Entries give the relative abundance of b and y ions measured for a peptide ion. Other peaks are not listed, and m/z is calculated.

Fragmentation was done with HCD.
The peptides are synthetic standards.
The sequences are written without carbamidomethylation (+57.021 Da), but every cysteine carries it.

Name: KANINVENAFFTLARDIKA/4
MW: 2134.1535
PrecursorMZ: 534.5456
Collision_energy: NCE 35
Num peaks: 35
200.139 35 b2
218.150 68 y2
271.158 28 b5^2+
314.182 34 b3
320.692 11 b6^2+
331.234 63 y3
337.203 1 y6^2+
345.538 3 y9^3+
385.214 7 b7^2+
393.745 10 y7^2+
394.561 4 y10^3+
427.266 61 b4
442.235 7 b8^2+
444.269 45 y8^2+
446.261 3 y4
456.254 4 y12^3+
477.754 17 b9^2+
517.803 100 y9^2+
541.309 93 b5
591.338 76 y10^2+
602.362 11 y5
626.856 30 y11^2+
640.378 96 b6
673.399 27 y6
683.878 56 y12^2+
731.888 1 b13^2+
748.399 17 y13^2+
769.420 27 b7
786.483 25 y7
797.933 3 y14^2+
883.463 14 b8
887.531 41 y8
954.500 8 b9
1034.599 27 y9
1181.668 8 y10

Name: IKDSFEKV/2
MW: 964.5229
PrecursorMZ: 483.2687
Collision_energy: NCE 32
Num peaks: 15
118.086 14 y1
242.186 11 b2
246.181 46 y2
357.213 14 b3
375.224 13 y3
424.729 4 b7^2+
426.727 52 y7^2+
444.245 3 b4
522.292 8 y4
591.314 4 b5
609.324 23 y5
720.356 11 b6
724.351 100 y6
848.451 3 b7
852.446 56 y7

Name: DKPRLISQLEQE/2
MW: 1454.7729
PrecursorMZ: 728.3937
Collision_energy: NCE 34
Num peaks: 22
148.060 52 y1
244.129 23 b2
276.119 94 y2
362.229 4 b6^2+
405.162 10 y3
405.745 4 b7^2+
469.775 58 b8^2+
497.283 17 b4
518.246 6 y4
526.317 44 b9^2+
590.838 38 b10^2+
606.833 2 y10^2+
610.367 17 b5
654.867 17 b11^2+
670.880 4 y11^2+
723.451 58 b6
733.336 2 y6
810.483 17 b7
938.542 88 b8
1051.626 54 b9
1180.668 100 b10
1212.658 35 y10

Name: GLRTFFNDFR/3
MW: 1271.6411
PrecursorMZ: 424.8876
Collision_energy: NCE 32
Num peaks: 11
171.113 2 b2
175.119 14 y1
322.187 100 y2
327.214 8 b3
428.262 11 b4
437.214 18 y3
551.257 33 y4
551.775 3 y8^2+
575.330 35 b5
698.326 8 y5
722.398 8 b6

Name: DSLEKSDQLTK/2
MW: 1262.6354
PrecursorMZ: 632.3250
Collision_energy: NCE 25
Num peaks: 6
248.160 33 y2
531.295 33 y9^2+
574.812 100 y10^2+
691.362 67 y6
819.457 67 y7
948.500 33 y8

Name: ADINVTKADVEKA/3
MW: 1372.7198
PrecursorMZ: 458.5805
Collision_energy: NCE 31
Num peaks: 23
187.071 52 b2
218.150 51 y2
300.155 8 b3
347.193 14 y3
380.714 15 y7^2+
414.198 4 b4
431.237 100 y8^2+
446.261 20 y4
480.772 35 y9^2+
513.267 4 b5
537.793 88 y10^2+
561.288 18 y5
594.335 46 y11^2+
632.325 41 y6
642.843 3 b12^2+
651.849 35 y12^2+
742.409 5 b7
760.420 23 y7
813.446 2 b8
861.468 61 y8
928.473 2 b9
960.536 11 y9
1074.579 7 y10

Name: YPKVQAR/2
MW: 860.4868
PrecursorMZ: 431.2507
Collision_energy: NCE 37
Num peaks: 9
175.119 23 y1
246.156 6 y2
261.123 5 b2
301.193 18 y5^2+
349.719 41 y6^2+
374.215 29 y3
473.283 100 y4
601.378 78 y5
698.431 39 y6

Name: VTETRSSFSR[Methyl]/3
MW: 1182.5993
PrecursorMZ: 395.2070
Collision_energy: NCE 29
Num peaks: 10
189.135 6 y1
201.123 3 b2
276.167 2 y2
377.204 2 y6^2+
423.235 2 y3
427.728 32 y7^2+
492.249 35 y8^2+
510.267 3 y4
542.773 100 y9^2+
597.299 6 y5

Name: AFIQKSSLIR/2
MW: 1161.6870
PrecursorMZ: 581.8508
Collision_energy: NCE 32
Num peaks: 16
175.119 20 y1
219.113 74 b2
288.203 5 y2
332.197 18 b3
352.227 5 y6^2+
401.287 3 y3
416.256 12 y7^2+
460.255 3 b4
472.798 40 y8^2+
488.319 15 y4
546.332 25 y9^2+
575.351 87 y5
675.382 2 b6
703.446 100 y6
831.505 100 y7
944.589 44 y8

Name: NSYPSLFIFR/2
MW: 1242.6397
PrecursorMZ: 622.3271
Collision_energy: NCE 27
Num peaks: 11
202.082 12 b2
322.187 2 y2
365.146 20 b3
435.271 2 y3
440.258 17 y7^2+
521.790 9 y8^2+
582.340 5 y4
695.424 2 y5
782.456 7 y6
879.509 100 y7
1042.572 10 y8

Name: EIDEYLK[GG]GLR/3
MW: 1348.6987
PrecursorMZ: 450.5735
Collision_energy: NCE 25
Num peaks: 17
175.119 9 y1
243.134 3 b2
288.203 7 y2
294.185 84 y4^2+
345.224 100 y3
350.727 38 y5^2+
358.161 2 b3
432.259 36 y6^2+
487.203 2 b4
496.780 3 y7^2+
554.293 25 y8^2+
587.362 32 y4
610.835 2 y9^2+
650.267 3 b5
700.446 14 y5
763.351 4 b6
863.510 9 y6

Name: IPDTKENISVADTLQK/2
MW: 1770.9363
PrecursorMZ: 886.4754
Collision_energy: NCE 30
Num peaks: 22
147.113 11 y1
275.171 22 y2
388.255 6 y3
489.303 28 y4
555.314 17 b5
604.330 11 y5
673.370 11 y12^2+
675.367 28 y6
684.356 11 b6
692.851 11 b13^2+
723.894 39 y13^2+
781.407 17 y14^2+
798.399 17 b7
829.933 100 y15^2+
861.468 44 y8
911.483 22 b8
974.552 17 y9
1088.595 22 y10
1097.584 11 b10
1217.637 33 y11
1345.732 6 y12
1561.807 11 y14